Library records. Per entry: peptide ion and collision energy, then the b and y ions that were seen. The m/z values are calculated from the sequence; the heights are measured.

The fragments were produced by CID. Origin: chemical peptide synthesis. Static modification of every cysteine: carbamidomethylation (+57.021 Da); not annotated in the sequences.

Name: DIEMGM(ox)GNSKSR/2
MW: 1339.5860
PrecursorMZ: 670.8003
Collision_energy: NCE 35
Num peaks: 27
229.118 158 b2
262.151 151 y2
358.161 290 b3
390.246 64 y3
398.193 72 y7++
426.703 60 y8++
477.278 213 y4
489.201 59 b4
492.223 792 y9++
540.228 54 b10++
546.223 65 b5
556.745 851 y10++
583.744 25 b11++
591.321 95 y5
613.287 999 y11++
648.342 514 y6
693.258 41 b6
750.280 32 b7
795.378 144 y7
852.399 582 y8
864.323 28 b8
951.355 33 b9
983.440 292 y9
1079.450 39 b10
1112.482 143 y10
1166.482 46 b11
1225.566 1 y11

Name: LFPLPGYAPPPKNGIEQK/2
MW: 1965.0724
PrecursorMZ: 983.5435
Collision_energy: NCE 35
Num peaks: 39
275.171 1 y2
358.213 38 b3
404.214 7 y3
471.297 30 b4
517.298 8 y4
554.311 30 y10++
568.349 12 b5
574.320 19 y5
625.371 15 b6
671.362 21 y12++
688.362 33 y6
725.398 14 b14++
748.399 729 y14++
788.434 74 b7
804.941 26 y15++
816.457 26 y7
846.461 12 b16++
853.467 999 y16++
859.471 326 b8
910.491 43 b17++
913.510 46 y8
927.001 42 y17++
956.524 53 b9
1010.563 57 y9
1053.577 8 b10
1107.616 820 y10
1150.630 9 b11
1178.653 180 y11
1278.724 15 b12
1341.716 28 y12
1392.767 6 b13
1398.738 35 y13
1449.789 4 b14
1495.790 297 y14
1562.873 11 b15
1608.874 17 y15
1691.916 29 b16
1705.927 15 y16
1819.974 3 b17

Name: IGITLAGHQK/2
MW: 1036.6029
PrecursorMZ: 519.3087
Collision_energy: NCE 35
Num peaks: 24
147.113 5 y1
171.113 36 b2
270.648 3 y5++
275.171 168 y2
284.197 95 b3
327.190 26 y6++
377.714 162 y7++
382.227 8 b8++
385.245 221 b4
412.230 109 y3
434.256 448 y8++
446.256 6 b9++
462.767 688 y9++
469.252 631 y4
498.329 121 b5
540.289 903 y5
569.366 73 b6
626.387 20 b7
653.373 596 y6
754.421 999 y7
763.446 339 b8
867.505 73 y8
891.505 124 b9
924.526 121 y9

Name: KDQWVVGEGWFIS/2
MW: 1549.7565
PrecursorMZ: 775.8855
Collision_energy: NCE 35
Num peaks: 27
219.134 10 y2
244.129 25 b2
366.202 45 y3
372.188 35 b3
407.216 12 b7++
500.248 17 b9++
552.282 32 y4
558.267 142 b4
593.288 38 b10++
609.303 152 y5
657.336 619 b5
666.822 242 b11++
723.364 999 b12++
738.346 156 y6
756.404 898 b6
795.367 489 y7
813.425 59 b7
894.436 482 y8
942.468 339 b8
993.504 140 y9
999.489 85 b9
1179.583 54 y10
1185.569 264 b10
1307.642 25 y11
1332.637 332 b11
1422.669 3 y12
1445.721 2 b12

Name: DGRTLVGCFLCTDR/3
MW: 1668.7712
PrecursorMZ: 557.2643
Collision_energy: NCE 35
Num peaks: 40
165.082 3 b3++
173.056 4 b2
175.119 102 y1
196.100 1 y3++
215.606 64 b4++
272.148 62 b5++
276.116 126 y4++
290.146 118 y2
321.682 60 b6++
329.157 50 b3
332.658 288 y5++
350.193 33 b7++
391.194 374 y3
406.192 342 y6++
430.204 414 b4
430.208 414 b8++
486.207 275 y7++
503.742 999 b9++
514.718 407 y8++
543.289 206 b5
551.224 669 y4
560.284 69 b10++
564.252 78 y9++
620.794 41 y10++
640.300 416 b11++
642.357 421 b6
664.308 900 y5
671.318 69 y11++
690.824 74 b12++
699.378 176 b7
748.337 90 b13++
749.369 48 y12++
777.879 11 y13++
811.377 462 y6
859.409 242 b8
971.407 22 y7
1006.477 262 b9
1028.429 80 y8
1119.562 63 b10
1127.497 1 y9

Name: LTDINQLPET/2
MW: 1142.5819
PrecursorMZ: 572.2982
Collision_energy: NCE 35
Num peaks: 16
215.139 7 b2
249.108 11 y2
330.166 24 b3
346.161 806 y3
443.250 125 b4
459.245 402 y4
557.293 130 b5
587.304 44 y5
685.352 417 b6
701.346 186 y6
798.436 999 b7
814.430 9 y7
895.488 20 b8
929.457 8 y8
1024.531 103 b9
1030.505 2 y9

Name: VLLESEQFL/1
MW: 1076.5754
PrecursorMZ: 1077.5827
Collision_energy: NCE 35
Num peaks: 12
326.244 29 b3
407.229 24 y3
455.286 25 b4
536.271 25 y4
542.318 4 b5
623.304 92 y5
671.361 140 b6
752.346 47 y6
799.420 555 b7
865.430 146 y7
946.488 999 b8
978.514 10 y8

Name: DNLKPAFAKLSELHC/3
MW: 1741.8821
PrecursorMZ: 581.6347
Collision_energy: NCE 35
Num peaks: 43
179.048 137 y1
215.099 5 y3++
230.077 309 b2
236.132 4 b4++
284.658 7 b5++
316.107 214 y2
320.177 4 b6++
323.137 5 y5++
343.161 148 b3
379.679 79 y6++
429.191 354 y3
429.229 354 b8++
443.726 157 y7++
471.256 36 b4
479.245 35 y8++
493.277 37 b9++
549.819 312 b10++
552.779 110 y9++
558.234 132 y4
568.309 30 b5
588.298 16 y10++
593.335 42 b11++
636.824 777 y11++
639.346 63 b6
645.266 782 y5
657.856 145 b12++
700.871 559 y12++
714.398 263 b13++
757.413 195 y13++
758.350 920 y6
782.928 999 b14++
786.414 153 b7
814.435 4 y14++
857.452 376 b8
886.445 110 y7
957.482 150 y8
985.547 109 b9
1098.631 4 b10
1104.551 15 y9
1175.588 4 y10
1272.641 14 y11
1314.705 2 b12
1427.789 3 b13

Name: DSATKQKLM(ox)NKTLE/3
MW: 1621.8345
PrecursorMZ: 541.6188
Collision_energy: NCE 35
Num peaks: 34
203.066 48 b2
252.127 3 b5++
261.145 63 y2
274.103 17 b3
316.156 8 b6++
362.192 21 y3
375.151 54 b4
376.186 9 y6++
380.203 13 b7++
432.728 81 y7++
436.745 78 b8++
490.287 28 y4
503.246 999 b5
510.263 39 b9++
560.805 81 y9++
567.285 18 b10++
604.330 85 y5
624.853 272 y10++
631.305 173 b6
631.332 173 b11++
675.376 467 y11++
681.856 142 b12++
710.895 212 y12++
738.398 400 b13++
751.365 71 y6
754.411 22 y13++
759.400 69 b7
864.450 26 y7
872.484 10 b8
992.544 7 y8
1019.519 3 b9
1120.603 5 y9
1133.562 1 b10
1349.746 1 y11

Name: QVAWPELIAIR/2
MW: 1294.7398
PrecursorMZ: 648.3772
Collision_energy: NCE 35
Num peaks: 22
228.134 41 b2
288.203 8 y2
299.171 61 b3
359.240 44 y3
406.255 50 y7++
472.324 29 y4
485.251 109 b4
499.295 33 y8++
534.814 5 y9++
582.303 4 b5
584.348 5 y10++
585.408 18 y5
711.346 3 b6
714.451 12 y6
811.504 999 y7
824.430 5 b7
937.514 17 b8
997.583 92 y8
1008.551 4 b9
1068.620 149 y9
1121.635 9 b10
1167.688 6 y10

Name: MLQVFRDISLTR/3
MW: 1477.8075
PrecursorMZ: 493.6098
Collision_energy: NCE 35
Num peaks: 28
175.119 7 y1
238.645 7 y4++
245.132 137 b2
276.167 15 y2
295.187 4 y5++
352.701 3 y6++
373.190 73 b3
388.218 61 b6++
389.251 40 y3
430.751 44 y7++
445.731 35 b7++
472.259 50 b4
476.283 213 y4
502.273 19 b8++
504.285 135 y8++
545.789 13 b9++
553.819 286 y9++
589.367 27 y5
602.331 5 b10++
617.849 999 y10++
619.327 129 b5
674.391 239 y11++
704.394 44 y6
775.428 6 b6
860.495 1 y7
890.455 25 b7
1003.539 6 b8
1090.571 1 b9

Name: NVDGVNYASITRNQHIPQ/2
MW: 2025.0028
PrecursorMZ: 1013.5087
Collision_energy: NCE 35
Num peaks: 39
329.146 1 b3
357.213 7 y3
386.167 1 b4
485.235 4 b5
494.272 4 y4
597.323 1 y10++
599.278 2 b6
622.331 2 y5
632.841 1 y11++
736.374 4 y6
762.342 7 b7
766.876 11 b14++
771.395 15 y13++
820.929 4 y14++
833.379 7 b8
835.406 412 b15++
849.440 91 y15++
891.948 999 b16++
892.475 999 y7
906.953 9 y16++
940.474 73 b17++
956.487 4 y17++
993.522 29 y8
1033.495 3 b10
1106.607 7 y9
1134.543 2 b11
1193.639 25 y10
1264.676 16 y11
1290.644 15 b12
1404.687 11 b13
1427.739 8 y12
1532.745 35 b14
1541.782 9 y13
1640.850 1 y14
1669.804 21 b15
1697.872 1 y15
1782.888 156 b16
1812.899 1 y16
1879.941 1 b17